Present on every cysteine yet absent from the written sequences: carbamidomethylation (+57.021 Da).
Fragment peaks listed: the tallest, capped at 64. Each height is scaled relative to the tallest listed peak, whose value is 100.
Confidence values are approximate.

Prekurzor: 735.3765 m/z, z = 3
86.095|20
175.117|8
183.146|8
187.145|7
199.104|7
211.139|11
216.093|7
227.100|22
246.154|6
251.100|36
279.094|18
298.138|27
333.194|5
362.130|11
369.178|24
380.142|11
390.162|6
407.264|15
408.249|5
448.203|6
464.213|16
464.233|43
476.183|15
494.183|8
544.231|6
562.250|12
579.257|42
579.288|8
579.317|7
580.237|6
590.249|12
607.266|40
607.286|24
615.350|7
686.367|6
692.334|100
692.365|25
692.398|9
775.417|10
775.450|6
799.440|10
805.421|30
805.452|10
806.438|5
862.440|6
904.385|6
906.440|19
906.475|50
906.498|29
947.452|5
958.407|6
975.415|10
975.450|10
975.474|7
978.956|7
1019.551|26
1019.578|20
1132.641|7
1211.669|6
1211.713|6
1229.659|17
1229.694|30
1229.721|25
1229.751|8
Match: DYTNLPEAAPLLTILDMSAR, probability 0.99
Monoisotopic mass: 2203.1195 Da
Precursor error: -5.3 ppm
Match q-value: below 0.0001
From protein: Nucleoredoxin (NXN, Q6DKJ4)
Protein positions: 384-403
Species: Homo sapiens
Neutral mass: 2203.108 Da
Residues whose order the peaks leave open: D1-Y2, P6-A9
Assignments: 86.095 is imm(L/I), 175.117 is y(1), 246.154 is y(2), 251.100 is a(2), 279.094 is b(2), 298.138 is PEA internal, 333.194 is y(3), 362.130 is b(3)-H2O, 369.178 is PEAA internal, 380.142 is b(3), 464.233 is y(4), 476.183 is b(4)-H2O, 494.183 is b(4), 579.257 is y(5), 590.249 is b(5)-NH3, 607.266 is b(5), 615.350 is y(11)^2, 692.334 is y(6), 799.440 is y(15)^2, 805.421 is y(7), 906.475 is y(8), 958.407 is b(9)-NH3, 975.450 is b(9), 1019.551 is y(9), 1132.641 is y(10), 1211.669 is y(11)-H2O, 1229.694 is y(11)

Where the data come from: This sample is of Homo sapiens origin. Experimental condition: material: induced pluripotent stem cells; strain: 32R1-P32. The peptides result from digestion with trypsin. Measured on TripleTOF 5600.